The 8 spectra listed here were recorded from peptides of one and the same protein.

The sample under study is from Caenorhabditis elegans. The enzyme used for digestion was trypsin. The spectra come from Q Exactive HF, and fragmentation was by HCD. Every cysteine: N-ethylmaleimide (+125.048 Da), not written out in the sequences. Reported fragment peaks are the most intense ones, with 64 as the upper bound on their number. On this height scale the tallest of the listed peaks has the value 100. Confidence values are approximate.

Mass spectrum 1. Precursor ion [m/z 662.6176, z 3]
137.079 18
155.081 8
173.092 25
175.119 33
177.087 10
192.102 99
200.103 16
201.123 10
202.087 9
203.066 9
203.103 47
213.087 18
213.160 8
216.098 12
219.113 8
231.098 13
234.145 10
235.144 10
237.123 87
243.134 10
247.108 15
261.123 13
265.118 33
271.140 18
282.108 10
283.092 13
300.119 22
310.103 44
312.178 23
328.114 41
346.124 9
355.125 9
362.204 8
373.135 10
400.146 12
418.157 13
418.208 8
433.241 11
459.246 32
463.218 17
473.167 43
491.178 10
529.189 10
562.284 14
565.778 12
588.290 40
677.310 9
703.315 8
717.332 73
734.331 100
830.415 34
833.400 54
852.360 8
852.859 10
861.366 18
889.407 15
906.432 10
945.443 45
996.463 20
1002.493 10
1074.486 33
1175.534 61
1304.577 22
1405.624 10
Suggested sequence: YTSDNTETEDIEEFHR (confident)
Fragment ions:
y(1) +R	175.119
y(2) +H	312.178
y(3) +F	459.246
y(4) +E	588.290
y(5) +E	717.332
y(6) +I	830.415
y(7) +D	945.443
y(8) +E	1074.486
y(9) +T	1175.534
y(10) +E	1304.577
y(11) +T	1405.624
y(11)^2	703.315
y(14)^2 +SDN	861.366
b(2) +YT	265.118
y(14)-H2O^2	852.360
y(14)-NH3^2	852.859
b(2)-H2O	247.108
a(2)	237.123
TED-H2O internal	328.114
TED internal	346.124
TSDN internal	418.157

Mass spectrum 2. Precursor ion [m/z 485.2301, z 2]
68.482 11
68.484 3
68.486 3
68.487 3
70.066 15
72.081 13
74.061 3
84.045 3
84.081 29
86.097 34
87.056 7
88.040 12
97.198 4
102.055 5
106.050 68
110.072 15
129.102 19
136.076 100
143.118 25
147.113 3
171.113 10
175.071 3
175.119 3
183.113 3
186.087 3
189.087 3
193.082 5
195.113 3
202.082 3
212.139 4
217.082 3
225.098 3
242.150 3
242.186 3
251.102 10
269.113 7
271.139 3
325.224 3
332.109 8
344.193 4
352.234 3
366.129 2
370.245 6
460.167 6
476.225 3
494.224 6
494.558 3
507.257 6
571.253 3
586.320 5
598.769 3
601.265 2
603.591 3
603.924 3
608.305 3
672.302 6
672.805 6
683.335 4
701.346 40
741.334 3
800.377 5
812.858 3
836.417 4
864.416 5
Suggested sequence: KIQSEDYS (probable)
Fragment ions:
y(1) +S	106.050
y(2) +Y	269.113
b(2) +KI	242.186
b(3) +Q	370.245
b(5) +SE	586.320
b(6) +D	701.346
b(7) +Y	864.416
y(1)-H2O	88.040
y(2)-H2O	251.102
y(3)-H2O	366.129
b(3)-H2O	352.234
b(6)-H2O	683.335
a(7)	836.417
precursor-H2O^2	476.225
SE-CO internal	189.087
SE internal	217.082
IQ internal	242.150
SED internal	332.109
QSED internal	460.167
immonium E-H2O	84.045
immonium K-NH3	84.081
immonium L/I	86.097
immonium E	102.055
immonium Y	136.076

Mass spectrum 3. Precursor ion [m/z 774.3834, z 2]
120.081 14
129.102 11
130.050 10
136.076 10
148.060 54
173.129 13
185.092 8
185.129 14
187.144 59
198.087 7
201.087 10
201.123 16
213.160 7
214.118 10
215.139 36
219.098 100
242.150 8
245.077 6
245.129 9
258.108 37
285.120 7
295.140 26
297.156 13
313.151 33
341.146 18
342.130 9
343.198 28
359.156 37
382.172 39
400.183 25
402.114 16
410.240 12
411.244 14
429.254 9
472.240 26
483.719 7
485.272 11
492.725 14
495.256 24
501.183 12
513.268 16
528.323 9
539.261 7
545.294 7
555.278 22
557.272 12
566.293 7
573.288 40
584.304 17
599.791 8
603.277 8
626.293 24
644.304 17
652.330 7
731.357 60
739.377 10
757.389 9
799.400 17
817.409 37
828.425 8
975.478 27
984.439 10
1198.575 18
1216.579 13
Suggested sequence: TIQETPFPSQSIAE (confident)
Fragment ions:
y(1) +E	148.060
y(2) +A	219.098
y(7)	731.357
y(9) +PF	975.478
b(2) +TI	215.139
b(3) +Q	343.198
b(4) +E	472.240
b(5) +T	573.288
b(7) +PF	817.409
b(11)	1216.579
y(1)-H2O	130.050
y(2)-H2O	201.087
b(5)-H2O	555.278
b(6)-H2O	652.330
b(7)-H2O	799.400
b(11)-H2O	1198.575
a(2)	187.144
a(5)	545.294
SI-CO internal	173.129
PS internal	185.092
IA internal	185.129
SI internal	201.123
IQ internal	242.150
PF internal	245.129
QE internal	258.108
PSQ-H2O internal	295.140
PSQ internal	313.151
QET-H2O internal	341.146
QET internal	359.156
PSQS internal	400.183
PSQSI internal	513.268
PFPSQ internal	557.272
PSQSIA internal	584.304
PFPSQS internal	644.304
immonium F	120.081

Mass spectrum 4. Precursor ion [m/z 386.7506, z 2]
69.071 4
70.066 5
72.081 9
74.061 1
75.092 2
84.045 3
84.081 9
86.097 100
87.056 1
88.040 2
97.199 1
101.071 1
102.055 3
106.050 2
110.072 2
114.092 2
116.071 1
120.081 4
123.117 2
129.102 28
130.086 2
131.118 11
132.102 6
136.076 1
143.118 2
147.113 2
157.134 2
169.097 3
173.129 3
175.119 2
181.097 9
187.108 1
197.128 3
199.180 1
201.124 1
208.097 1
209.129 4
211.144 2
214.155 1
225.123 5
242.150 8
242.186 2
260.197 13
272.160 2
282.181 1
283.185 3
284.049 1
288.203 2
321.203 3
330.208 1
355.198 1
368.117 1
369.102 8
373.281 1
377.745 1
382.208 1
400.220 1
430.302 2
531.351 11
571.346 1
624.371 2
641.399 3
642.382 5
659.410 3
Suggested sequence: IQTGIKL (probable)
Fragment ions:
y(1) +L	132.102
y(2) +K	260.197
y(3) +I	373.281
y(4) +G	430.302
y(5) +T	531.351
y(6) +Q	659.410
y(6)^2	330.208
b(2) +IQ	242.150
b(4) +TG	400.220
b(6) +IK	641.399
b(6)^2	321.203
y(1)-H2O	114.092
y(2)-H2O	242.186
y(6)-NH3	642.382
b(2)-NH3	225.123
b(4)-H2O	382.208
b(6)-NH3	624.371
a(2)	214.155
precursor-H2O^2	377.745
TGI internal	272.160
immonium T	74.061
immonium Q-NH3	84.045
immonium K-NH3	84.081
immonium L/I	86.097
immonium Q	101.071

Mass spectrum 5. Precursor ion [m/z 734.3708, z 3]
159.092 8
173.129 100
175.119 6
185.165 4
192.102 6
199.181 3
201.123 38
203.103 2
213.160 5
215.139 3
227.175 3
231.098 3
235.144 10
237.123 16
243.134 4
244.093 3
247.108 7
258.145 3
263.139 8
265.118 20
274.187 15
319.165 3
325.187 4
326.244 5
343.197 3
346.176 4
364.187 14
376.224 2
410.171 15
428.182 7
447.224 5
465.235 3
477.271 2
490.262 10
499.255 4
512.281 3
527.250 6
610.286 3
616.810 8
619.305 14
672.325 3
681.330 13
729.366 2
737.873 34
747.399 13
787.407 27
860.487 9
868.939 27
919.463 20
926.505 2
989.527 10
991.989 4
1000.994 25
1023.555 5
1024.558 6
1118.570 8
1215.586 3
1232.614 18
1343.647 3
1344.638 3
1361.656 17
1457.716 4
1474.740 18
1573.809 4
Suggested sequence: TVYTYVLENEELKESEVR (confident)
Fragment ions:
y(1) +R	175.119
y(2) +V	274.187
y(4) +SE	490.262
y(5) +E	619.305
y(6) +K	747.399
y(7) +L	860.487
y(8) +E	989.527
y(9) +E	1118.570
y(10) +N	1232.614
y(10)^2	616.810
y(11) +E	1361.656
y(11)^2	681.330
y(12) +L	1474.740
y(12)^2	737.873
y(13) +V	1573.809
y(13)^2	787.407
y(14)^2 +Y	868.939
y(15)^2 +T	919.463
y(16)^2 +Y	1000.994
b(2) +TV	201.123
b(3) +Y	364.187
b(4) +T	465.235
y(4)-NH3^2	237.123
y(10)-NH3	1215.586
y(11)-H2O	1343.647
y(11)-NH3	1344.638
y(11)-H2O^2	672.325
y(12)-NH3	1457.716
y(12)-NH3^2	729.366
y(16)-H2O^2	991.989
b(3)-H2O	346.176
b(4)-H2O	447.224
b(5)-H2O	610.286
a(2)	173.129
VL-CO internal	185.165
VL internal	213.160
LE-CO internal	215.139
VY-CO internal	235.144
LE internal	243.134
EN internal	244.093
YT-H2O internal	247.108
KE internal	258.145
VY internal	263.139
YT internal	265.118
YVL internal	376.224
YTY-H2O internal	410.171
YTY internal	428.182
TYVL internal	477.271
VYTY internal	527.250

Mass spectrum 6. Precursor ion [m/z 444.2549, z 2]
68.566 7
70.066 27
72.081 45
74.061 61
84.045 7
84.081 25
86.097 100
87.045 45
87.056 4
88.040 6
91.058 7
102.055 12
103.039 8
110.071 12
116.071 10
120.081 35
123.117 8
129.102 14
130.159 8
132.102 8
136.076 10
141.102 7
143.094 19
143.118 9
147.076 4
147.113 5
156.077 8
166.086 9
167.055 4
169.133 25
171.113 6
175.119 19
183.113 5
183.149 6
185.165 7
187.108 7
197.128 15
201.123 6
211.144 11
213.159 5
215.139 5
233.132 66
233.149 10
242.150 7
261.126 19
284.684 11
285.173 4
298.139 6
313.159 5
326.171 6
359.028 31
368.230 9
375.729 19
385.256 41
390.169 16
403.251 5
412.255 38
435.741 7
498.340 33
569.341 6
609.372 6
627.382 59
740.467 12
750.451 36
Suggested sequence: M(+15.99)LELPLR (confident)
Fragment ions:
y(1) +R	175.119
y(3) +PL	385.256
y(4) +L	498.340
y(5) +E	627.382
y(6) +L	740.467
b(2) +M(+15.99)L	261.126
b(3) +E	390.169
y(3)-NH3	368.230
y(5)-H2O	609.372
b(2)-CH4SO	197.128
b(3)-CH4SO	326.171
a(2)	233.132
precursor-CH4SO^2	412.255
precursor-NH3^2	435.741
immonium P	70.066
immonium E-H2O	84.045
immonium L/I	86.097
immonium E	102.055

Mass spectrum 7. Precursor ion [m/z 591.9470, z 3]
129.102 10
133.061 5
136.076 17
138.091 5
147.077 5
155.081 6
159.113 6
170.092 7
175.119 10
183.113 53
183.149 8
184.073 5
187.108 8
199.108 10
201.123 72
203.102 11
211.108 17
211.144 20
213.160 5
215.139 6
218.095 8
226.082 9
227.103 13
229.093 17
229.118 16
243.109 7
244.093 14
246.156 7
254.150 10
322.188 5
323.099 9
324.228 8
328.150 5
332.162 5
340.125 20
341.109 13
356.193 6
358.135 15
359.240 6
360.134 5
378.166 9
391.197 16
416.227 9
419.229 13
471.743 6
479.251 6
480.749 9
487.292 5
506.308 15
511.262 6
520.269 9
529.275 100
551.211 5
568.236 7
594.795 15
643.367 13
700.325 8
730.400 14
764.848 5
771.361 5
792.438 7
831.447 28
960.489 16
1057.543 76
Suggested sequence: EVENNMPETSHFLAR (confident)
Fragment ions:
y(1) +R	175.119
y(2) +A	246.156
y(3) +L	359.240
y(4) +F	506.308
y(5) +H	643.367
y(5)^2	322.188
y(6) +S	730.400
y(7) +T	831.447
y(7)^2	416.227
y(8) +E	960.489
y(8)^2	480.749
y(9) +P	1057.543
y(9)^2	529.275
y(10)^2 +M	594.795
b(2) +EV	229.118
b(13)^2	764.848
y(8)-H2O^2	471.743
y(9)-H2O^2	520.269
y(12)-NH3^2	700.325
b(2)-H2O	211.108
b(5)-H2O	568.236
a(2)	201.123
PE-CO internal	199.108
EN-H2O internal	226.082
PE internal	227.103
NN internal	229.093
EN internal	244.093
PET internal	328.150
ENN-H2O internal	340.125
ENN internal	358.135
NNM internal	360.134

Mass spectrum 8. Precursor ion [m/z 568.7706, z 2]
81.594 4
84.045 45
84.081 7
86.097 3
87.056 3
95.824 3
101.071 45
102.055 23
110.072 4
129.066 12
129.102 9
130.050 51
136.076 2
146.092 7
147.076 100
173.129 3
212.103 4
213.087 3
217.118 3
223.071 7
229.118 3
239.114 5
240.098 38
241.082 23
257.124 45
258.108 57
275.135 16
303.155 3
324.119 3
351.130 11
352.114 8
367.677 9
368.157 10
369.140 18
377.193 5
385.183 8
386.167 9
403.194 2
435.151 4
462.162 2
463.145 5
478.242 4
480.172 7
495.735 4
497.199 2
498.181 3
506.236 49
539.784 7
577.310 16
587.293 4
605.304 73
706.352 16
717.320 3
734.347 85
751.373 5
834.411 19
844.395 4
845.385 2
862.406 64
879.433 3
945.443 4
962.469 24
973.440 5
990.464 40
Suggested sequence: RGYEVEQQQ (confident)
Fragment ions:
y(1) +Q	147.076
y(2) +Q	275.135
y(3) +Q	403.194
b(3) +RGY	377.193
b(4) +E	506.236
b(5) +V	605.304
b(5)^2	303.155
b(6) +E	734.347
b(6)^2	367.677
b(7) +Q	862.406
b(8) +Q	990.464
b(8)^2	495.735
y(1)-H2O	129.066
y(1)-NH3	130.050
y(2)-H2O	257.124
y(2)-NH3	258.108
y(3)-H2O	385.183
y(3)-NH3	386.167
b(5)-H2O	587.293
b(6)-NH3	717.320
b(7)-H2O	844.395
b(7)-NH3	845.385
b(8)-NH3	973.440
a(4)	478.242
a(5)	577.310
a(6)	706.352
a(7)	834.411
a(8)	962.469
EV internal	229.118
immonium E-H2O	84.045
immonium Q	101.071
immonium E	102.055
immonium Y	136.076

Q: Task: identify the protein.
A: Vitellogenin-2 (vit-2, P05690).